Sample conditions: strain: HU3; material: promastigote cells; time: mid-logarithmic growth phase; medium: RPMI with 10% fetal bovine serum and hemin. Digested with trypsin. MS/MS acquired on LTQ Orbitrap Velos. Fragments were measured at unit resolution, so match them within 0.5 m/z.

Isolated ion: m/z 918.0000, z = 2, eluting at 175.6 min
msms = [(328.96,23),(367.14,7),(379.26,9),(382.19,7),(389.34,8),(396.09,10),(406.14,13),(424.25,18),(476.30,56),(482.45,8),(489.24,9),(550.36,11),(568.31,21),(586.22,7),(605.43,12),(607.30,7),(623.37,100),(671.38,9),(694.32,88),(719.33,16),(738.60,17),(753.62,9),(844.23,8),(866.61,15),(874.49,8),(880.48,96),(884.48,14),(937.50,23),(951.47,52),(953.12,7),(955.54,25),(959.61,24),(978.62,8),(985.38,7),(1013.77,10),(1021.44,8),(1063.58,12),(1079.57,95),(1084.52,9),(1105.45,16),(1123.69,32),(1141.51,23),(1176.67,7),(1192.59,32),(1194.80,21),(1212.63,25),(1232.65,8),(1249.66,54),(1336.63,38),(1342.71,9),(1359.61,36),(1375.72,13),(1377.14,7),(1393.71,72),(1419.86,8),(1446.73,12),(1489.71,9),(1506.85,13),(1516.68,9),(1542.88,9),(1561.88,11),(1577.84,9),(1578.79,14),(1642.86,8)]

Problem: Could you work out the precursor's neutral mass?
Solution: 1833.985 Da, from (m/z − 1.00728) × 2.

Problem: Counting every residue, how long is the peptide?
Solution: Its length is 18 residues.

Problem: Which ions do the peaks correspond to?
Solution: y3 +LTR (389.34), y4 +S (476.30), y5 +F (623.37), y6 +A (694.32), y7 +W (880.48), y8 +A (951.47), y9 +Q (1079.57), y10 +L (1192.59), y11 +G (1249.66), y12 +S (1336.63), y13 +G (1393.71), y14 +I (1506.85), y15 +A (1577.84), b7 (586.22), b10 +GLQ (884.48), b11 +A (955.54), b12 +W (1141.51), b13 +A (1212.63), b14 +F (1359.61), b15 +S (1446.73), y11-NH3 (1232.65), y13-H2O (1375.72), y14-NH3 (1489.71), b5-H2O (424.25), b7-H2O (568.31), b11-H2O (937.50), b14-NH3 (1342.71), b16-NH3 (1542.88), b17-H2O (1642.86)

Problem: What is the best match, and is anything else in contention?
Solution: GTVAIGSGLQAWAFSLTR [high]

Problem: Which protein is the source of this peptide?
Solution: Elongation factor 2 (CGC20_29810, A0A3Q8IIX7), residues 205 to 222 (not unique: other genes encoding it, 6).

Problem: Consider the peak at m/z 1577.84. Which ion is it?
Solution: The peak at m/z 1577.84 is y15: the last 15 residues (AIGSGLQAWAFSLTR), charge 1+.